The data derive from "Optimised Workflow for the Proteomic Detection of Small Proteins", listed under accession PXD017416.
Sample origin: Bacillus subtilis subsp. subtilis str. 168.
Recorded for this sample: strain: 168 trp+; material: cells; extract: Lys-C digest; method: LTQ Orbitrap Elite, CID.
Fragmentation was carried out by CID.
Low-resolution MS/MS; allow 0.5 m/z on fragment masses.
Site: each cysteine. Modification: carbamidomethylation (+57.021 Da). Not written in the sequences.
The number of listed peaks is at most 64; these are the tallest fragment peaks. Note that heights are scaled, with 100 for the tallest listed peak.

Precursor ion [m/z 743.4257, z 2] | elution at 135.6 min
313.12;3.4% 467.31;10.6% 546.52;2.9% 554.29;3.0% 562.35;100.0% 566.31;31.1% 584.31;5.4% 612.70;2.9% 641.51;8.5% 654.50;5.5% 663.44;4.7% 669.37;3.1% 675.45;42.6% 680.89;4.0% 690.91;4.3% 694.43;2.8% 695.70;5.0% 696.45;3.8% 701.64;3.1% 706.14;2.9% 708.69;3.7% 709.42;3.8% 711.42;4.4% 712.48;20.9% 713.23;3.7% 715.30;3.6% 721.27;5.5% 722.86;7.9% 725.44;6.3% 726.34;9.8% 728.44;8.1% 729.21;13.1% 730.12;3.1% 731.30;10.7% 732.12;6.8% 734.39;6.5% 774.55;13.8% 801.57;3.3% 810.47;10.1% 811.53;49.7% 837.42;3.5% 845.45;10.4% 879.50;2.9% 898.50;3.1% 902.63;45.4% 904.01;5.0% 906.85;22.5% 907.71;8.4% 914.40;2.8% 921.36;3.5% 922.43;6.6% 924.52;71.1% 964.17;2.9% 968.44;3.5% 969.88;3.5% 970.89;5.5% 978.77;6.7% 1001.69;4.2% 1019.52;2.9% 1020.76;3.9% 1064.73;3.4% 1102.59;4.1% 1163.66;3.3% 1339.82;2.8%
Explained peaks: y5 = 562.35, b10 = 924.52, b9 = 811.53, y9 = 902.63, y6 = 675.45, b6-H2O = 566.31, b8 = 712.48, y7 = 774.55, b5-H2O = 467.31, y8 = 845.45, b7 = 641.51, b6 = 584.31, y10 = 1001.69, y11 = 1102.59, b3 = 313.12, b14 = 1339.82, b8-H2O = 694.43
Top candidate: (carb)-VAVATVGAVLPGNFK - 0.85
Elemental formula: C68H112N18O19
Calculated monoisotopic mass: 1484.8351 Da
Mass error: +1.2 ppm
Share of listed intensity explained: 63%
Cleavages seen: 9 of 14
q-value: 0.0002
Protein match: Phenylalanine--tRNA ligase beta subunit (pheT, P17922)
Protein positions: 91-105